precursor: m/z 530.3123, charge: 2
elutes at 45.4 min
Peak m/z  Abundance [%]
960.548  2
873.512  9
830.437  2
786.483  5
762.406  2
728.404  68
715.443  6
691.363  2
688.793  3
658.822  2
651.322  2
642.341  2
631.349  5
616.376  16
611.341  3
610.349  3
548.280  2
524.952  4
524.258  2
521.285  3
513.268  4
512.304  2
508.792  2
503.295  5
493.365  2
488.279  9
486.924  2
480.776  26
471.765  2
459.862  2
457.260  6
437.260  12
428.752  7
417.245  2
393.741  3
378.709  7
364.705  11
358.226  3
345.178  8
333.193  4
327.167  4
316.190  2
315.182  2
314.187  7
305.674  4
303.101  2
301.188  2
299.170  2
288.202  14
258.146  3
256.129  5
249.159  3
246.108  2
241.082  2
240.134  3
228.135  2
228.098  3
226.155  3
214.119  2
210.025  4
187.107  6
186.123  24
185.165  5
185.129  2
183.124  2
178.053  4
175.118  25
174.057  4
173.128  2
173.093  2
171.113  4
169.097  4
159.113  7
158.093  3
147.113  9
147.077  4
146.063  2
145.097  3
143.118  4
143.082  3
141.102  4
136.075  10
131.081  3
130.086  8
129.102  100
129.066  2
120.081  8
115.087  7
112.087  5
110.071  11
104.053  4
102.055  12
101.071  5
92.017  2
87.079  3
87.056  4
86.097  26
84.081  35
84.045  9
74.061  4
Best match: VSSAVKAELR
Assignment confidence: 99%
Modifications: none
Molecular formula: C45H82N14O15
Share of listed intensity explained: 37%
Cleavages seen: 9 of 9
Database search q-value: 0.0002
Order not shown by the fragments: none
Labelled peaks: 84.045: imm. E-H2O | 84.081: imm. K-NH3 | 86.097: imm. L/I | 102.055: imm. E | 112.087: imm. R-NH3 | 158.093: y1-NH3 | 159.113: a2 | 169.097: b2-H2O | 175.118: y1 | 187.107: b2 | 228.098: SSA-H2O internal | 240.134: SAV-H2O internal | 246.108: SSA internal | 256.129: b3-H2O | 258.146: SAV internal | 288.202: y2 | 327.167: b4-H2O | 345.178: b4 | 358.226: y6^2 | 393.741: y7^2 | 417.245: y3 | 437.260: y8^2 | 480.776: y9^2 | 488.279: y4 | 616.376: y5 | 715.443: y6 | 786.483: y7 | 873.512: y8 | 960.548: y9

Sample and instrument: Species listed for the study: Homo sapiens and Mus musculus. Protein digestion was performed with trypsin. Instrument = Q Exactive.